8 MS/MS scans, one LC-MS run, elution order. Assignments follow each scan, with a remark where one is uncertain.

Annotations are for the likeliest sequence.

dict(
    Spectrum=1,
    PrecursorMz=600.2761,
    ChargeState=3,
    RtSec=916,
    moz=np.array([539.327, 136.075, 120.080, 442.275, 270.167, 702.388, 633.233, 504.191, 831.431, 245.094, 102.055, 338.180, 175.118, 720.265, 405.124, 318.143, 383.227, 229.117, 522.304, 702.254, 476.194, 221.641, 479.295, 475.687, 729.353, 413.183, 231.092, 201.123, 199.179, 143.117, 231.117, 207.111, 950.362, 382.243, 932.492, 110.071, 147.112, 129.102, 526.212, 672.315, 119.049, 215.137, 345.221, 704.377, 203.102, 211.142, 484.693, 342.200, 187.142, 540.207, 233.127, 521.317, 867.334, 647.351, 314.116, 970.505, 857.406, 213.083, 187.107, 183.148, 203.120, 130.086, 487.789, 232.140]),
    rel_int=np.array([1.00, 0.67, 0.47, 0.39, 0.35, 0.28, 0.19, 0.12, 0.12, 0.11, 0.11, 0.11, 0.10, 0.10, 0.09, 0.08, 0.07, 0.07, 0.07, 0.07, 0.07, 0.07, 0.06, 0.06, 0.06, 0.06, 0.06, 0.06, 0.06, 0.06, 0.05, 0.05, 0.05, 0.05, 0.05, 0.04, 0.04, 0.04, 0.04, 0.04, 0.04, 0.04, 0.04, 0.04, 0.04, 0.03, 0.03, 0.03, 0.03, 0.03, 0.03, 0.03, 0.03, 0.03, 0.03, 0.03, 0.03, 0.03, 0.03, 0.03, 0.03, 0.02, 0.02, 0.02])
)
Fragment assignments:
ion	m/z
y1+ +R	175.118
y2+ +G	232.140
y3+ +L	345.221
y4+ +P	442.275
y4++	221.641
y5+ +P	539.327
y5++	270.167
y6+ +Y	702.388
y7+ +E	831.431
b2+ +PM(+15.99)	245.094
b3+ +C(+57.02)	405.124
b4+ +V	504.191
b5+ +E	633.233
b6+ +S	720.265
b7+ +F	867.334
y5-NH3+	522.304
b6-H2O+	702.254
b8-H2O+	950.362
a4+	476.194
int PL-CO	183.148
int VE-CO	201.123
int PL	211.142
int VE	229.117
Imm-E	102.055
Imm-F	120.080
Imm-Y	136.075
Best hit: PM(+15.99)C(+57.02)VESFTEYPPLGR [high]
Elemental formula: C79H119N19O25S2 | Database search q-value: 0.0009

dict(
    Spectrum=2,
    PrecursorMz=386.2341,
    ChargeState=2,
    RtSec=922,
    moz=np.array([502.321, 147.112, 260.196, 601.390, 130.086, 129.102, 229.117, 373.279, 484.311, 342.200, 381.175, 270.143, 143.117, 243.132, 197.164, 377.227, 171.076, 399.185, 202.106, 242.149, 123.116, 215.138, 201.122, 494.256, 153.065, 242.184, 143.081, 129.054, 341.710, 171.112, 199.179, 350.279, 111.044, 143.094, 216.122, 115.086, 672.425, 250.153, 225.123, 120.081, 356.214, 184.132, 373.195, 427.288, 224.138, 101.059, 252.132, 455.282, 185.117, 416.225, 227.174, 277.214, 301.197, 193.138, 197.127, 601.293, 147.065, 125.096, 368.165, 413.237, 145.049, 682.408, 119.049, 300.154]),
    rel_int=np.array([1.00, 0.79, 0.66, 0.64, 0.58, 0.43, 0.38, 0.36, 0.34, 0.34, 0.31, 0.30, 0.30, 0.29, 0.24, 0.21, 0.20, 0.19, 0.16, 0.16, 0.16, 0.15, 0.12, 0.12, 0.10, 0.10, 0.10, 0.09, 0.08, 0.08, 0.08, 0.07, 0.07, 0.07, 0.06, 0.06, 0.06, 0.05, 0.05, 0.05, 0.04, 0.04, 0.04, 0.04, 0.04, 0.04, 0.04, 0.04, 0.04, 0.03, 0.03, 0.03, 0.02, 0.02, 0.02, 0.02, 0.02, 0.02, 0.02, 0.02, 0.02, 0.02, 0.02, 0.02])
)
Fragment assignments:
ion	m/z
y1+ +K	147.112
y2+ +L	260.196
y3+ +L	373.279
y4+ +E	502.321
y5+ +V	601.390
y5++	301.197
y6+ +A	672.425
b2+ +(+27.99)-AA	171.076
b3+ +V	270.143
b4+ +E	399.185
y1-H2O+	129.102
y1-NH3+	130.086
y2-H2O+	242.184
y4-H2O+	484.311
b2-H2O+	153.065
b3-H2O+	252.132
b4-H2O+	381.175
b5-H2O+	494.256
a2+	143.081
a3+	242.149
p-H2O++	377.227
int AV-CO	143.117
int AV	171.112
int LL-CO	199.179
int VE-CO	201.122
int EL-CO	215.138
int EL-H2O	225.123
int LL	227.174
int VE	229.117
int EL	243.132
int AVE	300.154
int VEL	342.200
int ELL	356.214
int AVEL	413.237
int VELL	455.282
Best hit: (+27.99)-AAVELLK [fairly high]
Elemental formula: C35H62N8O11 | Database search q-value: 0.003

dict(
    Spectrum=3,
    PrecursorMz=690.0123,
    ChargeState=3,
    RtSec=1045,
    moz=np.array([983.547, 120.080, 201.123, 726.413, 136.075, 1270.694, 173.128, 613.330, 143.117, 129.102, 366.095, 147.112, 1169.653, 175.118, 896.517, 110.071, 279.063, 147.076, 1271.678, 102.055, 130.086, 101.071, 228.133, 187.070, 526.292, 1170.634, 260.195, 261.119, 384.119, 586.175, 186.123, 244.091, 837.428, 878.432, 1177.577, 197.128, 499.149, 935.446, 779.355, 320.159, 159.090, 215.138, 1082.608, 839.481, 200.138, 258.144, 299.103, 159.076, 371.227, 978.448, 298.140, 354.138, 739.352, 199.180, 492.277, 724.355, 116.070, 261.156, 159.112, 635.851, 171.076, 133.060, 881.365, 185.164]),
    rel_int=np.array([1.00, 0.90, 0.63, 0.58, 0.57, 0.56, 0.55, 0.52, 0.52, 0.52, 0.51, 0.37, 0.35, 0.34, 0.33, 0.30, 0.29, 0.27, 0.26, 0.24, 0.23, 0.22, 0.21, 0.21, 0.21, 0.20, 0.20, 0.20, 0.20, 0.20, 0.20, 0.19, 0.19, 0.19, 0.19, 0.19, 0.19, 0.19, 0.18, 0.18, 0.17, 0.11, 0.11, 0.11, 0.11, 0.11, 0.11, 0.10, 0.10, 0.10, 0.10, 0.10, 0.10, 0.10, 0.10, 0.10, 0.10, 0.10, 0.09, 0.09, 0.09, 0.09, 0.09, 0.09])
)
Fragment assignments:
ion	m/z
y1+ +K	147.112
y2+ +L	260.195
y4+ +HE	526.292
y5+ +S	613.330
y6+ +L	726.413
y8+ +GI	896.517
y9+ +S	983.547
y9++	492.277
y10+ +V	1082.608
y11+ +S	1169.653
y12+ +T	1270.694
y12++	635.851
b2+ +IS	201.123
y1-H2O+	129.102
y1-NH3+	130.086
y3-H2O+	371.227
b3-H2O+	298.140
b8-H2O+	881.365
a2+	173.128
int GVT	258.144
int DM(+31.99)	279.063
int YGV	320.159
int SHE	354.138
int SDM(+31.99)	366.095
int M(+31.99)YG	384.119
int DM(+31.99)YG	499.149
Imm-E	102.055
Imm-H	110.071
Imm-Y	136.075
Best hit: ISDM(+31.99)YGVTSVSGILSHELK [fairly high]
Elemental formula: C89H146N22O32S | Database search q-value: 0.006

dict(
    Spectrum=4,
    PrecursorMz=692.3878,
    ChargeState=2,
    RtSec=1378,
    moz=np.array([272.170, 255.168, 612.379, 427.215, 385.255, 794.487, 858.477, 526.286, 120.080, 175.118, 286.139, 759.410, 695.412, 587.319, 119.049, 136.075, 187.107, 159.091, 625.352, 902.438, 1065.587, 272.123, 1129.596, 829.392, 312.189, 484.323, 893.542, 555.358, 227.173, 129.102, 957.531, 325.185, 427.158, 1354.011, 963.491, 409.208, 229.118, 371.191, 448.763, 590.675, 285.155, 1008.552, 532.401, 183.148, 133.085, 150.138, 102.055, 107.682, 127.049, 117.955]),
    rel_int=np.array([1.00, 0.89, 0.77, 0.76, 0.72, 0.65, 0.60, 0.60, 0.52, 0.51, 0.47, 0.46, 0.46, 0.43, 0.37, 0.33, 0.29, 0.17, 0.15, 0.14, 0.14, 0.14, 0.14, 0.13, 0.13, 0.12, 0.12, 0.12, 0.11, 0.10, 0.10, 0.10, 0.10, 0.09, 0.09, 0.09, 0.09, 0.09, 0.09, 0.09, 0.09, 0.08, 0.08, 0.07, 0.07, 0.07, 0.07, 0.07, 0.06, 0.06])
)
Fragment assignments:
ion	m/z
y1+ +R	175.118
y2+ +P	272.170
y3+ +L	385.255
y4+ +V	484.323
y5+ +A	555.358
y6+ +G	612.379
y7+ +M(+15.99)	759.410
y8+ +V	858.477
y11+ +GDV	1129.596
b2+ +(+27.99)-LI	255.168
b3+ +G	312.189
b4+ +D	427.215
b5+ +V	526.286
b6+ +V	625.352
y7-CH4SO+	695.412
y8-CH4SO+	794.487
b4-H2O+	409.208
a2+	227.173
int GDV	272.123
int IGD	286.139
int GDVV	371.191
Best hit: (+27.99)-LIGDVVM(+15.99)GAVLPR [fairly high]
Elemental formula: C61H106N16O18S | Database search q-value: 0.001

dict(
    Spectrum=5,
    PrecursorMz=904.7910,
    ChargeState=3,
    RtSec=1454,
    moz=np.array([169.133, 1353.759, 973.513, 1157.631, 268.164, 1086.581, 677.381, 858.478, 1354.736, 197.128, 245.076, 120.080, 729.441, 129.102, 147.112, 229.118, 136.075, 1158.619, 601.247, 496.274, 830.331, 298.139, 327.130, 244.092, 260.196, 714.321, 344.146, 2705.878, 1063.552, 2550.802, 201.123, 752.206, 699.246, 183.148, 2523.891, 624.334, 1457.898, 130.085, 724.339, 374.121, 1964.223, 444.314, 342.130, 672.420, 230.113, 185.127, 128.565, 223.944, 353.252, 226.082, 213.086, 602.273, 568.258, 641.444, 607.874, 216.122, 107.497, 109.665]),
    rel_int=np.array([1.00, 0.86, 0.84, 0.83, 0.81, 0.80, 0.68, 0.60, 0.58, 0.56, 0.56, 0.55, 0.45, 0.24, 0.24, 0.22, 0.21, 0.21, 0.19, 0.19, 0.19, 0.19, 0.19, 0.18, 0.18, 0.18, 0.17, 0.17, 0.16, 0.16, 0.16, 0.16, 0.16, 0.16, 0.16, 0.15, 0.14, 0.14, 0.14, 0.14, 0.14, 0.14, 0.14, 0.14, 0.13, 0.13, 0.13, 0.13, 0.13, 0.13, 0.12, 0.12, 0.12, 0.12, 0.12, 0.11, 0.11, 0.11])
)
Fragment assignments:
ion	m/z
y1+ +K	147.112
y2+ +L	260.196
y4+ +AL	444.314
y6+ +DI	672.420
y7+ +G	729.441
y8+ +E	858.478
y9+ +D	973.513
y10+ +L	1086.581
y11+ +A	1157.631
y13+ +PV	1353.759
y13++	677.381
b2+ +ED	245.076
b3+ +V	344.146
b7+	830.331
y1-H2O+	129.102
y1-NH3+	130.085
b6-H2O+	699.246
int APV	268.164
int PVALD	496.274
Best hit: EDVEDELLNETAPVALDEGDIALLK as its M+1 isotope [high]
Elemental formula: C117H191N27O46 | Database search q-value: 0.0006

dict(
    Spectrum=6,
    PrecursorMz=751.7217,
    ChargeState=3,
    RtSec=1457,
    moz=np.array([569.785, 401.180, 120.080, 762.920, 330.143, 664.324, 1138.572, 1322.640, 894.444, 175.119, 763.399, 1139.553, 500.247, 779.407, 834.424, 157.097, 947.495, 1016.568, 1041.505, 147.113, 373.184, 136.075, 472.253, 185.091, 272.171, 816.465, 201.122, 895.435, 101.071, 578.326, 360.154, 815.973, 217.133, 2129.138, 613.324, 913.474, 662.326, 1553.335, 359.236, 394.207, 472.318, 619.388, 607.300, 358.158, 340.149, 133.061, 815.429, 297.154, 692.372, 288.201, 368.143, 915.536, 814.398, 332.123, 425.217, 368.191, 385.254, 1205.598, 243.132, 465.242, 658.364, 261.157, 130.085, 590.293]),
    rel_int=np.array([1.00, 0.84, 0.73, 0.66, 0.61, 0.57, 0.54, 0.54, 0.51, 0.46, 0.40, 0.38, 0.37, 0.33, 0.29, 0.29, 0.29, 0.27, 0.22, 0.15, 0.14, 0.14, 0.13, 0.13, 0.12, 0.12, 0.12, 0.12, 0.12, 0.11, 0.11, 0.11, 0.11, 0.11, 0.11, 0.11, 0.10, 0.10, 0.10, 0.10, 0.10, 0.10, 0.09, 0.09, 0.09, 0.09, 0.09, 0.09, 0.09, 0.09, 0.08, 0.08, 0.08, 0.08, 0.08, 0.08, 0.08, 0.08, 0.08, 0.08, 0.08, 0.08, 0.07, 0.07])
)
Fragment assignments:
ion	m/z
y1+ +R	175.119
y2+ +L	288.201
y3+ +A	359.236
y4+ +L	472.318
y5+ +F	619.388
y6+ +C(+57.02)	779.407
y7+ +D	894.444
y8+ +F	1041.505
y9+ +P	1138.572
y9++	569.785
y11+ +PS	1322.640
b2+ +FL	261.157
b5+ +QNS	590.293
b8-NH3+	814.398
b9-NH3+	913.474
int PFD	360.154
Imm-Q	101.071
Imm-F	120.080
Best hit: FLQNSIGAVPSPFDC(+57.02)FLALR as its M+1 isotope [high]
Elemental formula: C104H158N26O28S | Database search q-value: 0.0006

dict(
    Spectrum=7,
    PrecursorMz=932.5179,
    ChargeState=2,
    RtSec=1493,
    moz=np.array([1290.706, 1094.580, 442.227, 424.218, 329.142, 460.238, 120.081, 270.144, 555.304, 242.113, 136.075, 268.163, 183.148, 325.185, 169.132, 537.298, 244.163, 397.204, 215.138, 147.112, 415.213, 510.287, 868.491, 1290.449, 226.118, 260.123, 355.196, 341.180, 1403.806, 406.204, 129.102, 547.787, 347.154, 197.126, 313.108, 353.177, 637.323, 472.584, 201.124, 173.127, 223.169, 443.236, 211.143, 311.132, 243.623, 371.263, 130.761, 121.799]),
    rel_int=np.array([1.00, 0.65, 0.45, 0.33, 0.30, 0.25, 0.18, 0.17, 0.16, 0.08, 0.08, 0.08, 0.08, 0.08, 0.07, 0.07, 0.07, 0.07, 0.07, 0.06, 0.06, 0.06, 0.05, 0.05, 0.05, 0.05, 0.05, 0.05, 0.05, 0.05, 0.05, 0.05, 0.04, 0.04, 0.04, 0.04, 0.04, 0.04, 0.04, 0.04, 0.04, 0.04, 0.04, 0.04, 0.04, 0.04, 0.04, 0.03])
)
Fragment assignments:
ion	m/z
y1+ +K	147.112
y7+	868.491
y9+ +PE	1094.580
y9++	547.787
y11+ +PV	1290.706
y12+ +L	1403.806
b2+ +IS	201.124
b5+ +SAT	460.238
y1-H2O+	129.102
y3-NH3+	424.218
b3-H2O+	270.144
b4-H2O+	341.180
b5-H2O+	442.227
b6-H2O+	555.304
a2+	173.127
int PV-CO	169.132
int LP-CO	183.148
int PV	197.126
int LP	211.143
int TL	215.138
int SAT-H2O	242.113
int SAT	260.123
int SSAT	347.154
Imm-F	120.081
Best hit: ISSATLPVPESLLNFFK as its M+1 isotope [fairly high]
Elemental formula: C88H139N19O25 | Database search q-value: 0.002

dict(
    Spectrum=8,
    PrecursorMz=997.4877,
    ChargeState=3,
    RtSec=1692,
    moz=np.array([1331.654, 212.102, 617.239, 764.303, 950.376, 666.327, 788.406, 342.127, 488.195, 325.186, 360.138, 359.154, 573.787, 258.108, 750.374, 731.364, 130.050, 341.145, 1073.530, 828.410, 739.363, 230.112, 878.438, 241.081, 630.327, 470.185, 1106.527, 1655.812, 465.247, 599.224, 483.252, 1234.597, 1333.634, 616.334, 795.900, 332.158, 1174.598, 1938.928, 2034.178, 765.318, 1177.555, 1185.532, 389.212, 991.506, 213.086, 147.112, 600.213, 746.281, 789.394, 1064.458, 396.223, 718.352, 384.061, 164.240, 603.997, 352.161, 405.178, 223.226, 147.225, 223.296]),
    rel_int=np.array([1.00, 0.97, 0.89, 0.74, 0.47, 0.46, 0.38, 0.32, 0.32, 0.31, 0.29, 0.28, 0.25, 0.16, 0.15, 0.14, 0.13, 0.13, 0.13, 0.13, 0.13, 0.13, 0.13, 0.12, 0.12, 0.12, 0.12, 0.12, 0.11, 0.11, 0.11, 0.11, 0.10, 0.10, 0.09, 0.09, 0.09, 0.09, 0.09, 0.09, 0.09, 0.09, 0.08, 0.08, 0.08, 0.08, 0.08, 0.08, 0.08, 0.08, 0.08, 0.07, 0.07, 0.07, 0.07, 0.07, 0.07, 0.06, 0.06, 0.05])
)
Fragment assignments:
ion	m/z
y1+ +K	147.112
y3+ +NQ	389.212
y5+ +QV	616.334
y6+ +D	731.364
y7+ +F	878.438
y8+ +I	991.506
y9+ +D	1106.527
y11+ +GA	1234.597
y12+ +P	1331.654
y12++	666.327
y15+ +PNL	1655.812
y15++	828.410
b6+	765.318
b8+ +WL	1064.458
b9+ +I	1177.555
b5-H2O+	600.213
int PNL	325.186
int PGAD	341.145
int ETQ	359.154
int APNL	396.223
int ETQE	488.195
Best hit: (+43.01)-SETQEFWLISAPNLPGADIFDQVNQK [low]

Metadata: The study covers Dictyostelium discoideum and Salmonella enterica subsp. enterica serovar Typhimurium str. 14028S. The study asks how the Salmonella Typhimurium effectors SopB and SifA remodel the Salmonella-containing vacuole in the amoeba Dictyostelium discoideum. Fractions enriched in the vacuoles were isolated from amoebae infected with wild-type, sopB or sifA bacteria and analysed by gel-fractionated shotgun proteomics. Sample conditions: fraction: gel slice 6. The peptides result from digestion with trypsin. MS/MS on Q Exactive, fragmentation by HCD.